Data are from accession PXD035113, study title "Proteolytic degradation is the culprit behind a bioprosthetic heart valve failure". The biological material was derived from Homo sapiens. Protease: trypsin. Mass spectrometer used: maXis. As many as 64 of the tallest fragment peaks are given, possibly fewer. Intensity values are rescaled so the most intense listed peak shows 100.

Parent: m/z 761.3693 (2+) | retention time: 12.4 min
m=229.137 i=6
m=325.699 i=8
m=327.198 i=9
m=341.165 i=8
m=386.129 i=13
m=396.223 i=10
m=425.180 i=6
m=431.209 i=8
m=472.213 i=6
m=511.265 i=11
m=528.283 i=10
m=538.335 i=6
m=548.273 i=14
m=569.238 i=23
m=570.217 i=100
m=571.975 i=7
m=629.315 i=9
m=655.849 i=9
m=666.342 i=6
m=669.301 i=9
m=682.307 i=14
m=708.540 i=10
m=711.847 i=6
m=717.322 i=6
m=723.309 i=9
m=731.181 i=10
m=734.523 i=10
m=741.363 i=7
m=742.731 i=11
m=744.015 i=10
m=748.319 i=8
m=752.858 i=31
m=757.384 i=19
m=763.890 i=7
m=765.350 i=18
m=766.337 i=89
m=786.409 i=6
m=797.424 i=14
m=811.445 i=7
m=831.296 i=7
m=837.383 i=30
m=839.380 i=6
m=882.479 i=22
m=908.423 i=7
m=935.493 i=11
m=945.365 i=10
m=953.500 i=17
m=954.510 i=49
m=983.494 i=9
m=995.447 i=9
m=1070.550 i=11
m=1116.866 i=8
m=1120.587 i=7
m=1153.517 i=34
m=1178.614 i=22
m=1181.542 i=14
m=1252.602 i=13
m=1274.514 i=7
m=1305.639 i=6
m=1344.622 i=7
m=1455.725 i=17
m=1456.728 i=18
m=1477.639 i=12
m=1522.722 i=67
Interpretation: QAAVGTSAAPVPSDNH (confidence 0.25)
Precursor neutral mass: 1520.724 Da
Peak labels:
m=229.137 i=6 = unknown
m=325.699 i=8 = unknown
m=327.198 i=9 = unknown
m=341.165 i=8 = unknown
m=386.129 i=13 = unknown
m=396.223 i=10 = unknown
m=425.180 i=6 = unknown
m=431.209 i=8 = unknown
m=472.213 i=6 = unknown
m=511.265 i=11 = unknown
m=528.283 i=10 = b6
m=538.335 i=6 = unknown
m=548.273 i=14 = unknown
m=569.238 i=23 = y5
m=570.217 i=100 = unknown
m=571.975 i=7 = unknown
m=629.315 i=9 = unknown
m=655.849 i=9 = unknown
m=666.342 i=6 = unknown
m=669.301 i=9 = unknown
m=682.307 i=14 = unknown
m=708.540 i=10 = unknown
m=711.847 i=6 = unknown
m=717.322 i=6 = unknown
m=723.309 i=9 = unknown
m=731.181 i=10 = unknown
m=734.523 i=10 = unknown
m=741.363 i=7 = unknown
m=742.731 i=11 = unknown
m=744.015 i=10 = unknown
m=748.319 i=8 = y7-17
m=752.858 i=31 = precursor-17^2
m=757.384 i=19 = b9
m=763.890 i=7 = unknown
m=765.350 i=18 = y7
m=766.337 i=89 = unknown
m=786.409 i=6 = unknown
m=797.424 i=14 = unknown
m=811.445 i=7 = unknown
m=831.296 i=7 = unknown
m=837.383 i=30 = unknown
m=839.380 i=6 = unknown
m=882.479 i=22 = unknown
m=908.423 i=7 = unknown
m=935.493 i=11 = b11-18
m=945.365 i=10 = unknown
m=953.500 i=17 = b11
m=954.510 i=49 = unknown
m=983.494 i=9 = unknown
m=995.447 i=9 = unknown
m=1070.550 i=11 = unknown
m=1116.866 i=8 = unknown
m=1120.587 i=7 = unknown
m=1153.517 i=34 = unknown
m=1178.614 i=22 = unknown
m=1181.542 i=14 = unknown
m=1252.602 i=13 = b14
m=1274.514 i=7 = unknown
m=1305.639 i=6 = unknown
m=1344.622 i=7 = unknown
m=1455.725 i=17 = unknown
m=1456.728 i=18 = unknown
m=1477.639 i=12 = unknown
m=1522.722 i=67 = unknown